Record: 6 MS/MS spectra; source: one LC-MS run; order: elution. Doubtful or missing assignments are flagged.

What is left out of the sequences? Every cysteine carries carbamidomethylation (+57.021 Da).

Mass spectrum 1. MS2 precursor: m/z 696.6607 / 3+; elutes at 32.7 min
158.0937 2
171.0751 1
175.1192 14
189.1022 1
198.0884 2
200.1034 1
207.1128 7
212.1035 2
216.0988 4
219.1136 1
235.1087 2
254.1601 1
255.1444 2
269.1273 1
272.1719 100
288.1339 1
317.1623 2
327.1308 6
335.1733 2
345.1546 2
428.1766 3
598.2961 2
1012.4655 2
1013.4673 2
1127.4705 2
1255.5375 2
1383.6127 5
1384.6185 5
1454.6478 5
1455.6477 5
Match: AGSFAQQDNRWQTPNDPR
How sure: 90%
Close rivals: n/a
Order not fixed by the main ion series: A1-S3, F4-T13, P14-D16
Marked peaks:
158.0937 2 y1-NH3
171.0751 1 ?
175.1192 14 y1
189.1022 1 ?
198.0884 2 b3-H2O
200.1034 1 internal-AQ
207.1128 7 internal-SF-CO
212.1035 2 internal-PN
216.0988 4 b3
219.1136 1 internal-FA
235.1087 2 internal-SF
254.1601 1 y2-H2O
255.1444 2 y2-NH3
269.1273 1 ?
272.1719 100 y2
288.1339 1 ?
317.1623 2 ?
327.1308 6 internal-PND
335.1733 2 ?
345.1546 2 b4-H2O
428.1766 3 internal-TPND
598.2961 2 y5
1012.4655 2 ?
1013.4673 2 ?
1127.4705 2 ?
1255.5375 2 ?
1383.6127 5 ?
1384.6185 5 ?
1454.6478 5 ?
1455.6477 5 ?

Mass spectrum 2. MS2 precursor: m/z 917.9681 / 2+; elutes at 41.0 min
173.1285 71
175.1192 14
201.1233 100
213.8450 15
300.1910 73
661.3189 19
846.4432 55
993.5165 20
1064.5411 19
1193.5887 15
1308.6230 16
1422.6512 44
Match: SIVLNDEAFGKTQQER
How sure: 99%
Close rivals: n/a
Order not fixed by the main ion series: S1-I2, G10-K11, T12-E15
Marked peaks:
173.1285 71 a2
175.1192 14 y1
201.1233 100 b2
213.8450 15 ?
300.1910 73 b3
661.3189 19 y5
846.4432 55 y7
993.5165 20 y8
1064.5411 19 y9
1193.5887 15 y10
1308.6230 16 y11
1422.6512 44 y12

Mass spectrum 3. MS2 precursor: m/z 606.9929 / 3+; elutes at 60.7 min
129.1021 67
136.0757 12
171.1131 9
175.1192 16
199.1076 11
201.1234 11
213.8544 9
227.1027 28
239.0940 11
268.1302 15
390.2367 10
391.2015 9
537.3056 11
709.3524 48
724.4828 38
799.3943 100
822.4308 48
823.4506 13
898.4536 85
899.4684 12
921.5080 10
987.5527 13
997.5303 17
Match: LRDIADDVVLGDFKDK
How sure: 90%
Close rivals: n/a
Order not fixed by the main ion series: L1-D7, G11-D12, K14-K16
Marked peaks:
129.1021 67 y1-H2O
136.0757 12 ?
171.1131 9 internal-LG
175.1192 16 ?
199.1076 11 ?
201.1234 11 ?
213.8544 9 ?
227.1027 28 ?
239.0940 11 ?
268.1302 15 ?
390.2367 10 y3
391.2015 9 b7-H2O++
537.3056 11 y4
709.3524 48 y6
724.4828 38 ?
799.3943 100 b7
822.4308 48 y7
823.4506 13 ?
898.4536 85 b8
899.4684 12 ?
921.5080 10 y8
987.5527 13 ?
997.5303 17 b9

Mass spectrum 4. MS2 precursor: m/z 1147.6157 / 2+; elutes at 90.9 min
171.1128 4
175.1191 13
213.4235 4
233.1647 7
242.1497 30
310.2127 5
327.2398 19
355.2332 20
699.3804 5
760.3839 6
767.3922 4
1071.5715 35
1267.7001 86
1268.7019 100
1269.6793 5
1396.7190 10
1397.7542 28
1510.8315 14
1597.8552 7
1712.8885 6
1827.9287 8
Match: LGAILDDSLEPVPVTASAAEVAR
How sure: 90%
Close rivals: n/a
Order not fixed by the main ion series: L1-G2, L5-E10, P11-V12, P13-A22
Marked peaks:
171.1128 4 b2
175.1191 13 y1
213.4235 4 ?
233.1647 7 ?
242.1497 30 b3
310.2127 5 ?
327.2398 19 a4
355.2332 20 b4
699.3804 5 ?
760.3839 6 ?
767.3922 4 b8-H2O
1071.5715 35 y11
1267.7001 86 y13
1268.7019 100 y13 isotope
1269.6793 5 ?
1396.7190 10 ?
1397.7542 28 ?
1510.8315 14 ?
1597.8552 7 ?
1712.8885 6 ?
1827.9287 8 ?

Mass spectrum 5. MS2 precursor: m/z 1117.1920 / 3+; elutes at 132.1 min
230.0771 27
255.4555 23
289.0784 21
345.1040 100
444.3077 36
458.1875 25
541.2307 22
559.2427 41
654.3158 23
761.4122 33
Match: TIDNDLQATDYSFGFDTAVNIATDAMDRLR
How sure: 60%
Close rivals: something unlisted - 40%
Marked peaks:
230.0771 27 internal-DN
255.4555 23 ?
289.0784 21 ?
345.1040 100 internal-DND
444.3077 36 y3
458.1875 25 internal-IDND
541.2307 22 b5-H2O
559.2427 41 b5
654.3158 23 b6-H2O
761.4122 33 y6

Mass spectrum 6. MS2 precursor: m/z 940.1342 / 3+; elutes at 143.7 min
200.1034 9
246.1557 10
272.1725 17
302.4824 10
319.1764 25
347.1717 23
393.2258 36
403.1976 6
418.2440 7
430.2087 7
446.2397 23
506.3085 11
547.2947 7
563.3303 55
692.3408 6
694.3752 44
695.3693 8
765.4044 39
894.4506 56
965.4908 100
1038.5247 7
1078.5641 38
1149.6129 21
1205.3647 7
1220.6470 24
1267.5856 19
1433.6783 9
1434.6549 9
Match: AAGFVTYGTGLDNPSFAAIAEAMGIFAR
How sure: 99%
Close rivals: n/a
Order not fixed by the main ion series: A1-G3, Y7-L11, D12-N13, P14-F16, A27-R28
Marked peaks:
200.1034 9 b3
246.1557 10 y2
272.1725 17 ?
302.4824 10 ?
319.1764 25 a4
347.1717 23 b4
393.2258 36 y3
403.1976 6 internal-PSFA
418.2440 7 a5
430.2087 7 ?
446.2397 23 b5
506.3085 11 y4
547.2947 7 b6
563.3303 55 y5
692.3408 6 b7-H2O
694.3752 44 y6
695.3693 8 ?
765.4044 39 y7
894.4506 56 y8
965.4908 100 y9
1038.5247 7 b11
1078.5641 38 y10
1149.6129 21 y11
1205.3647 7 ?
1220.6470 24 y12
1267.5856 19 b13
1433.6783 9 b15-H2O
1434.6549 9 b15-NH3

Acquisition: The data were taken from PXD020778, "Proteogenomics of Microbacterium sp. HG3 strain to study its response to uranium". Sample species: Microbacterium sp. Sample details: strain: HG3. Digestion protease: trypsin. The measurements were made on Q Exactive HF.